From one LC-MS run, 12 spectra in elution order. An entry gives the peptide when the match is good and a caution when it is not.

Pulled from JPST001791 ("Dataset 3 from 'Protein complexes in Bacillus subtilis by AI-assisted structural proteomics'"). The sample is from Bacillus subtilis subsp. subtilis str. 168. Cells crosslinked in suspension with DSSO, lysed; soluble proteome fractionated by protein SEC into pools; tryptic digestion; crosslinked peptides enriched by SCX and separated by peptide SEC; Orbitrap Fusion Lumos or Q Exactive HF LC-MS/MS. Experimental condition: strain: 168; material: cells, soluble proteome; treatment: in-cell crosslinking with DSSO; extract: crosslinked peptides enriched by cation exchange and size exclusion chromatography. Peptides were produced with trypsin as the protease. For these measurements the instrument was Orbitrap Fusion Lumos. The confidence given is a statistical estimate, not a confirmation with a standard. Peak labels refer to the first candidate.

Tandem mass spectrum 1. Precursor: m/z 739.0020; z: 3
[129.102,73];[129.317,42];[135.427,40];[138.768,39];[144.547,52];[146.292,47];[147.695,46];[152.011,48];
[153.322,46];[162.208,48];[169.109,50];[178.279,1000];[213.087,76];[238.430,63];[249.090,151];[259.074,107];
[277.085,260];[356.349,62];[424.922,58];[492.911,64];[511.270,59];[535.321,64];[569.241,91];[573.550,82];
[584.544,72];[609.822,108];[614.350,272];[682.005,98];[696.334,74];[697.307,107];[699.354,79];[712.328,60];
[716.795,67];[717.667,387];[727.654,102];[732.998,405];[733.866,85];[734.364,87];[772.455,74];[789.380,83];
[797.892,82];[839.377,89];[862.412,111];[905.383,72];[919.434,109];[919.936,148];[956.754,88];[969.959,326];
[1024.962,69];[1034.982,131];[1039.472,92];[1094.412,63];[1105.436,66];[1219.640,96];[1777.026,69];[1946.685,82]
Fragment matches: y6 614.350 | y11++ 609.822 | y13++ 733.866 | y14++ 797.892 | y15++ 862.412 | y16++ 919.434 | y17++ 969.959 | b2 277.085 | b9 1094.412 | y1-H2O 129.102 | y14-NH3++ 789.380 | b2-CH4SO 213.087 | b2-H2O 259.074 | a2 249.090 | parent-CH4SO+++ 717.667 | parent-H2O+++ 732.998 | y13++ M+1 734.364 | y16++ M+1 919.936
Sequence: M(ox)ETNEQTM(ox)PTKYDPAAVEK (very likely)
Chemical formula: C92H147N23O36S2
Calculated monoisotopic mass: 2213.9821 Da
Explained intensity: 45%
Stretches of unproven order: M1-E2, T7-M8, T10-D13, P14-K19

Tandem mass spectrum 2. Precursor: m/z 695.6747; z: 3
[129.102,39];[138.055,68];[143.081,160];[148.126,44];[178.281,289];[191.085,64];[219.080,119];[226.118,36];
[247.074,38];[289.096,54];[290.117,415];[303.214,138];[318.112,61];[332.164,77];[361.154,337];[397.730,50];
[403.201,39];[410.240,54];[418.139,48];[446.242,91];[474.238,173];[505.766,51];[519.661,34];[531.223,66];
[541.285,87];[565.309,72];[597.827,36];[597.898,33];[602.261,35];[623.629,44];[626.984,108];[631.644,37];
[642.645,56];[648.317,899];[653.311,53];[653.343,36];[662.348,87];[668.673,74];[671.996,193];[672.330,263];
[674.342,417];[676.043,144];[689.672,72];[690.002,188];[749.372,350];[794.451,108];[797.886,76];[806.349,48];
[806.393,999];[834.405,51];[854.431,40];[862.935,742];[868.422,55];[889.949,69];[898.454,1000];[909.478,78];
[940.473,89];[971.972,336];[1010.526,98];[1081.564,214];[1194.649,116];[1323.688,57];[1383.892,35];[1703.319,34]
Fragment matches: y2 303.214 | y4 565.309 | y6 794.451 | y6++ 397.730 | y7 909.478 | y8 1010.526 | y8++ 505.766 | y9 1081.564 | y9++ 541.285 | y10 1194.649 | y10++ 597.827 | y11 1323.688 | y11++ 662.348 | y12++ 749.372 | y13++ 806.393 | y14++ 862.935 | y15++ 898.454 | y16++ 971.972 | y16+++ 648.317 | y17+++ 671.996 | b2 143.081 | b3 290.117 | b4 361.154 | b5 474.238 | y1-H2O 129.102 | y7-H2O++ 446.242 | y11-H2O++ 653.343 | y13-NH3++ 797.886 | b3-CH4SO 226.118 | b5-CH4SO 410.240 | parent-CH4SO+++ 674.342 | parent-H2O+++ 689.672 | parent-NH3+++ 690.002 | int AM[+15.9949]-CO 191.085 | int AM[+15.9949] 219.080 | int NC[+71.0371] 289.096 | int M[+15.9949]AL 332.164 | int AM[+15.9949]AL 403.201 | int NC[+71.0371]E 418.139 | int LNC[+71.0371]E 531.223 | y17+++ M+1 672.330
Sequence: AAM[+15.9949]ALNC[+71.0371]EIATDTKFDRK (very likely)

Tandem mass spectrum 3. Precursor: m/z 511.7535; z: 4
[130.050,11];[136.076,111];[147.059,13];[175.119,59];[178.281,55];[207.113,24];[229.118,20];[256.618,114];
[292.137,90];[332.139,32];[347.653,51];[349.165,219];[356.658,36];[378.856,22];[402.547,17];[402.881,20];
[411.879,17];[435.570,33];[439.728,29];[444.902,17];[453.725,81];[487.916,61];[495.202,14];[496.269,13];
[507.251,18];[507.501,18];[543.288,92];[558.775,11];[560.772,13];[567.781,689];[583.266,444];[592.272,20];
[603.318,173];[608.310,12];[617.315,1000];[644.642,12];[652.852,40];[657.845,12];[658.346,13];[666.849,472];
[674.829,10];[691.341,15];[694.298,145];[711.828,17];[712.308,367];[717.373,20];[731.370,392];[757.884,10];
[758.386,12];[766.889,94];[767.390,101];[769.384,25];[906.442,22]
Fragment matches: y1 175.119 | y2 349.165 | y3++ 256.618 | y4 583.266 | y4++ 292.137 | y5 712.308 | y5++ 356.658 | b5 543.288 | b7 769.384 | b8 906.442 | b8++ 453.725 | b10++ 567.781 | b10+++ 378.856 | b11++ 617.315 | b11+++ 411.879 | b12++ 666.849 | b12+++ 444.902 | b13++ 731.370 | b13+++ 487.916 | b14++ 766.889 | y2-NH3 332.139 | y3-NH3 495.202 | y5-H2O 694.298 | y5-H2O++ 347.653 | y9-H2O++ 560.772 | b10-H2O++ 558.775 | b11-H2O++ 608.310 | b12-H2O++ 657.845 | b14-H2O++ 757.884 | parent-H2O++++ 507.251 | parent-NH3++++ 507.501 | int ID 229.118 | int PEHID 592.272 | int PEHIDV 691.341 | Y immonium 136.076 | b12-H2O++ M+1 658.346 | b14-H2O++ M+1 758.386 | b14++ M+1 767.390
Sequence: LTGRDPEHIDVVEAYC[+71.0371]R (very likely)

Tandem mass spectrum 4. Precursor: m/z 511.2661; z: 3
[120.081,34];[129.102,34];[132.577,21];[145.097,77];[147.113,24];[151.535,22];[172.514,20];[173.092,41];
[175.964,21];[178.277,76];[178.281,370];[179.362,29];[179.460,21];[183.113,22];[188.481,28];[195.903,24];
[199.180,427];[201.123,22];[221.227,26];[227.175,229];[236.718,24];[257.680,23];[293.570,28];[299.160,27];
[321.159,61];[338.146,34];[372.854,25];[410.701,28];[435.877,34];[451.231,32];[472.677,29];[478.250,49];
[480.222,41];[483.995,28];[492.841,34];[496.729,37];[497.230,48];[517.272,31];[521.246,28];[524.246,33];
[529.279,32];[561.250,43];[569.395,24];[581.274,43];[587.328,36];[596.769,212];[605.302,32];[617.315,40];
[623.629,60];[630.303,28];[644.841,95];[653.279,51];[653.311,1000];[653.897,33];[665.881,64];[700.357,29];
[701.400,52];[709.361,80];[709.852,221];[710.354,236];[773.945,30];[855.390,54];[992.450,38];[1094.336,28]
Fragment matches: y1 147.113 | y2 321.159 | y6 855.390 | y7 992.450 | y7++ 496.729 | y8++ 561.250 | y9++ 596.769 | y10++ 653.311 | y10+++ 435.877 | y11++ 709.852 | b2 227.175 | y1-H2O 129.102 | a2 199.180 | int AEH 338.146 | int IAEH 451.231 | y11++ M+1 710.354
Sequence: ILIAEHYEELC[+71.0371]K (very likely)

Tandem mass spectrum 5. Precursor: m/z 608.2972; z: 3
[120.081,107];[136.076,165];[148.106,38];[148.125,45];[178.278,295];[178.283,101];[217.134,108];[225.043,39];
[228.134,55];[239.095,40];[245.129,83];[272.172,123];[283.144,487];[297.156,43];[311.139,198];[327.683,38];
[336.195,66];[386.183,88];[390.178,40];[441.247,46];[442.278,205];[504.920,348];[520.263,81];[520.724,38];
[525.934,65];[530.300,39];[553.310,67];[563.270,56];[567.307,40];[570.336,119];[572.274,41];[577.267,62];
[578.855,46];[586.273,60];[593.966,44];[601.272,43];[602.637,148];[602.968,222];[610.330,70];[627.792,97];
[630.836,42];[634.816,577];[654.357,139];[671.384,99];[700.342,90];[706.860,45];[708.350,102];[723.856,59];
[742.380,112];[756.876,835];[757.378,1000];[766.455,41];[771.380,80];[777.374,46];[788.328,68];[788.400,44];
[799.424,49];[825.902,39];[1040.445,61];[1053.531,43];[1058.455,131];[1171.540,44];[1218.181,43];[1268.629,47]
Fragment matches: y13 1268.629 | y13++ 634.816 | y14++ 708.350 | y15++ 756.876 | y15+++ 504.920 | b2 311.139 | b3-H2O 390.178 | a2 283.144 | F immonium 120.081 | Y immonium 136.076 | y15++ M+1 757.378
Sequence: YFPFPGNHEVTASATGK (toss-up)

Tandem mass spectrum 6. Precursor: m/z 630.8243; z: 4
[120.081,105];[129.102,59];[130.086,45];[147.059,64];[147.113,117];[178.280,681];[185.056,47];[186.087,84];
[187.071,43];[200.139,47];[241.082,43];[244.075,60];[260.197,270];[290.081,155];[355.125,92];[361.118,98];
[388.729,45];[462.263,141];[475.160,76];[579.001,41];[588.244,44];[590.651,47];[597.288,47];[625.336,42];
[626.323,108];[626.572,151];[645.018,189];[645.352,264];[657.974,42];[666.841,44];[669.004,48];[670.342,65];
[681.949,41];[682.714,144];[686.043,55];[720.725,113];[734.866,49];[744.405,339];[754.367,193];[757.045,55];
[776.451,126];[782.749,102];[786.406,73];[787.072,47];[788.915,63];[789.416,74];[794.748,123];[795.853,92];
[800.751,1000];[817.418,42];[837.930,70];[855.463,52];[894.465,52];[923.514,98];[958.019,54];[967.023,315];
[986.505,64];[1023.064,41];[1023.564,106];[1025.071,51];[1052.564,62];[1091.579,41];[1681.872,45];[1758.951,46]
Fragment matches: y1 147.113 | y2 260.197 | y7 776.451 | y7++ 388.729 | y8 923.514 | y8++ 462.263 | y9 1052.564 | y14++ 788.915 | y17++ 967.023 | y17+++ 645.018 | y18++ 1023.564 | y18+++ 682.714 | y19+++ 720.725 | y20+++ 744.405 | y21+++ 782.749 | b2 290.081 | b3 361.118 | b4 475.160 | b5 588.244 | b12++ 670.342 | b13++ 734.866 | b20+++ 754.367 | y1-H2O 129.102 | y1-NH3 130.086 | y17-H2O++ 958.019 | a1 147.059 | parent-H2O++++ 626.323 | parent-NH3++++ 626.572 | int AN 186.087 | int DA 187.071 | F immonium 120.081 | y17+++ M+1 645.352 | y14++ M+1 789.416
Sequence: C[+71.0371]DANISLRPIGQEEFGTKTELK (very likely)

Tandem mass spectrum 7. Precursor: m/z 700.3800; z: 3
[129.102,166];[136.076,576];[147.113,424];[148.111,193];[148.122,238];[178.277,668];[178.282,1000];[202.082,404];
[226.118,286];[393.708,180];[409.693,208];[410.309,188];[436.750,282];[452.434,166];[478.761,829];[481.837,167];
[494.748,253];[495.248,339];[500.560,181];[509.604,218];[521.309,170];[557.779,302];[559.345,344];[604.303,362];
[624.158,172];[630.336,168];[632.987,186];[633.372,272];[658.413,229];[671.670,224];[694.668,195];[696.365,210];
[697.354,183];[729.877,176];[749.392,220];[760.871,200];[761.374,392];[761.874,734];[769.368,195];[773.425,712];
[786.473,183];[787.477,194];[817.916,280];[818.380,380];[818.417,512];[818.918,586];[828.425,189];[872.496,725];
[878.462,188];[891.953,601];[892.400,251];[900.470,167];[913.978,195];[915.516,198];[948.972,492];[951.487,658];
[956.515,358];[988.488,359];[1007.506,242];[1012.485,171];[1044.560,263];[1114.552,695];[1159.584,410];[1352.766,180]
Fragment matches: y1 147.113 | y7 773.425 | y8 872.496 | y8++ 436.750 | y12++ 696.365 | b8 951.487 | b9 1114.552 | b9++ 557.779 | y1-H2O 129.102 | y11-NH3++ 630.336 | Y immonium 136.076
Sequence: (pyro)-QIVDRLDQYIVGQQNAKK (very likely)
Chemical formula: C92H151N27O29
Calculated monoisotopic mass: 2098.1171 Da
Explained intensity: 23%
Stretches of unproven order: Q1-L6, D7-Q8, G12-K17

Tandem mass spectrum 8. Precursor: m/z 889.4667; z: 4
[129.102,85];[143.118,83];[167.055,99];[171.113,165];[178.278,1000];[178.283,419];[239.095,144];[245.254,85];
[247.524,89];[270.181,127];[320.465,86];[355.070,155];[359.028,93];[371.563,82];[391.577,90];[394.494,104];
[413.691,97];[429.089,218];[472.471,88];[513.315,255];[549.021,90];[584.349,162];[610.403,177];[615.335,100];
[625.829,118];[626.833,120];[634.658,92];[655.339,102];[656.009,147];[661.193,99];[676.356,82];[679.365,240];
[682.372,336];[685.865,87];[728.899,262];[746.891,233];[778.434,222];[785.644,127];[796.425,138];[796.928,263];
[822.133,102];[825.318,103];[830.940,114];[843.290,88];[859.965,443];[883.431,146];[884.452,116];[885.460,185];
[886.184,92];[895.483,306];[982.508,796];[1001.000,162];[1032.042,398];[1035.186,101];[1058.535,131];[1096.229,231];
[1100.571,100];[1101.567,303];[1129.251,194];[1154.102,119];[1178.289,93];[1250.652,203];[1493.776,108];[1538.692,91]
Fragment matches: y5 513.315 | y6 584.349 | y11 1101.567 | y12++ 615.335 | y13++ 679.365 | y14++ 728.899 | y15++ 778.434 | y16++ 859.965 | y17++ 895.483 | y18++ 982.508 | y18+++ 655.339 | y19++ 1032.042 | b2 171.113 | b3 270.181 | b6 610.403 | b12 1250.652 | b12++ 625.829 | b13++ 682.372 | b14++ 746.891 | b15++ 796.425 | a2 143.118 | b15++ M+1 796.928
Sequence: AVVLARPDEQGNLEVC[+71.0371]AYVVQKPGSEFAPAGLR (very likely)

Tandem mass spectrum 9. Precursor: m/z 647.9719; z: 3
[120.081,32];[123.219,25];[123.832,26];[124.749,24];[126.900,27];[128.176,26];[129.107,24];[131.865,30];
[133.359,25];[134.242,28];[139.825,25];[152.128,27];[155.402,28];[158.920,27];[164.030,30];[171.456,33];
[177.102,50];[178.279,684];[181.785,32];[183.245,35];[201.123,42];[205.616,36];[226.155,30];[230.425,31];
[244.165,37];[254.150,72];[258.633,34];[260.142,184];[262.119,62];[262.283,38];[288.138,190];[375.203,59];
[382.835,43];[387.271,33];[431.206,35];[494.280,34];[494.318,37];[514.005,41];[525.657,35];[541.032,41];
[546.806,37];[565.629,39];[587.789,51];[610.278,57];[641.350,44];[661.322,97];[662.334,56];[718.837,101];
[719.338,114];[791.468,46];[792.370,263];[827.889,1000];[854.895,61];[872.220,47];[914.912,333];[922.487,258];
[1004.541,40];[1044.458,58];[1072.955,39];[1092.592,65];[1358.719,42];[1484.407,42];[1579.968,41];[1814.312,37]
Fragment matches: y9++ 587.789 | y10++ 661.322 | y11++ 718.837 | y12++ 792.370 | y13++ 827.889 | y14++ 914.912 | y14+++ 610.278 | b2 288.138 | y8-NH3 1044.458 | a2 260.142 | F immonium 120.081 | y11++ M+1 719.338
Sequence: LC[+71.0371]AFDFIEEEDRLDR (very likely)

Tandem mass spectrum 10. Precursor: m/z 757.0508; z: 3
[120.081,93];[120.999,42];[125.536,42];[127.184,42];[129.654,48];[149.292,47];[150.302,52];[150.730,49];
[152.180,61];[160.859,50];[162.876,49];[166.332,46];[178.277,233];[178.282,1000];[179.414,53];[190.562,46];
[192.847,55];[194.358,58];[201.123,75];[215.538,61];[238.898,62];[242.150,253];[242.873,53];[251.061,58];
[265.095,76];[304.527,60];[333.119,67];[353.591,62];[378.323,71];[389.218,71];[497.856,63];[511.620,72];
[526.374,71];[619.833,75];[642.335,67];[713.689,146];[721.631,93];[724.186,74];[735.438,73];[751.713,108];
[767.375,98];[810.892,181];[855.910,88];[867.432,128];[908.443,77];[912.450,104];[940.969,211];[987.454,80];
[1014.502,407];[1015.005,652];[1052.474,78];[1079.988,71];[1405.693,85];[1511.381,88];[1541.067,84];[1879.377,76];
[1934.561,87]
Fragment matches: y8 908.443 | y12 1405.693 | y13++ 767.375 | y14++ 810.892 | y15++ 867.432 | y16++ 940.969 | y17++ 1014.502 | b2 242.150 | b3 389.218 | F immonium 120.081 | y17++ M+1 1015.005
Sequence: IQFFLSQNFHVAEQFTGQK (very likely)
Chemical formula: C106H153N27O29
Calculated monoisotopic mass: 2268.1328 Da
Explained intensity: 35%
Stretches of unproven order: I1-Q2, N8-V11, A12-K19

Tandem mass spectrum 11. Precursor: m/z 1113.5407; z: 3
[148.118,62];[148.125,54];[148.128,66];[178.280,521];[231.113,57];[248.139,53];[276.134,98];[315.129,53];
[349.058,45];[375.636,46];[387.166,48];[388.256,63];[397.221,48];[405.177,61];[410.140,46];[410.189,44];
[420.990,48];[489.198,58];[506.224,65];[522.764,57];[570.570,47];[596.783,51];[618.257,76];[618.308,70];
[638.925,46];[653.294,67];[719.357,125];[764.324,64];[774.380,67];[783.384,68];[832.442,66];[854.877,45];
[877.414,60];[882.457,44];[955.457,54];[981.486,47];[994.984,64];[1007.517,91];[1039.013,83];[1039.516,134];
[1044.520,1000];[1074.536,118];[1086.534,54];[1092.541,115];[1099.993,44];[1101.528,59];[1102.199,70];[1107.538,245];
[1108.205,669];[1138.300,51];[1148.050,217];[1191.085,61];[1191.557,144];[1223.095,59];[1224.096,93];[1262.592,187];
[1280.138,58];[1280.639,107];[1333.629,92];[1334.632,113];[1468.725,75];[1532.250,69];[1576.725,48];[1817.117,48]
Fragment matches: y3 388.256 | y5 618.308 | y6 719.357 | y7 832.442 | y9 1044.520 | y9++ 522.764 | y10 1191.557 | y11 1262.592 | y12 1333.629 | y14 1576.725 | y22++ 1223.095 | y27++ 1532.250 | b2 276.134 | b3 405.177 | b4 506.224 | b5 653.294 | b8 1007.517 | b18++ 1039.013 | b19++ 1074.536 | b20++ 1148.050 | b3-H2O 387.166 | b4-NH3 489.198 | b6-NH3 764.324 | b7-NH3 877.414 | b13-NH3++ 774.380 | b17-NH3++ 994.984 | a2 248.139 | parent-H2O+++ 1107.538 | int NEA 315.129 | b18++ M+1 1039.516 | y12 M+1 1334.632
Sequence: QFETFQILNEKGEVVNEAAM(ox)PDLTDDQLK (near certain)
Chemical formula: C145H228N36O52S
Calculated monoisotopic mass: 3337.6024 Da
Explained intensity: 55%
Stretches of unproven order: Q1-F2, Q6-I7, N9-V15, N16-E17, P21-D22, Q27-K29

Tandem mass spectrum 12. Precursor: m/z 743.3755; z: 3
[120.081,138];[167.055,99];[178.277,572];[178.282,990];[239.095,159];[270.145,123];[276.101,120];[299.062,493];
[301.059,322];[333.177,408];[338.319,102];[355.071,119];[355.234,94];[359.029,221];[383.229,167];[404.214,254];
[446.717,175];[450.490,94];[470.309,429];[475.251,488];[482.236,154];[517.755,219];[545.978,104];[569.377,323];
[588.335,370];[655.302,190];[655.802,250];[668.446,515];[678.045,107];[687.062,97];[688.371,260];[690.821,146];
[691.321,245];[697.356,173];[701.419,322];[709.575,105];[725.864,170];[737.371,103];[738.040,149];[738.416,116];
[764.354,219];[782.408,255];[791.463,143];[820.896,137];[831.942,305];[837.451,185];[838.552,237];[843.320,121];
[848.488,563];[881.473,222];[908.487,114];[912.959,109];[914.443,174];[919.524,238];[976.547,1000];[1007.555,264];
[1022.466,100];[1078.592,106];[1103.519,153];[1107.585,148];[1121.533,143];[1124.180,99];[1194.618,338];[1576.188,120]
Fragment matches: y3 333.177 | y4 404.214 | y5 475.251 | y6 588.335 | y7 701.419 | y8 848.488 | y9 919.524 | y10 976.547 | y11 1107.585 | y12 1194.618 | y18++ 914.443 | b6 688.371 | b11 1121.533 | b3-H2O 270.145 | b4-H2O 383.229 | b11-H2O 1103.519 | parent-H2O+++ 737.371 | int GM[+15.9949]A 276.101 | F immonium 120.081
Sequence: VSTIC[+71.0371]IGM[+15.9949]AASMGAFLLAAGEK (very likely)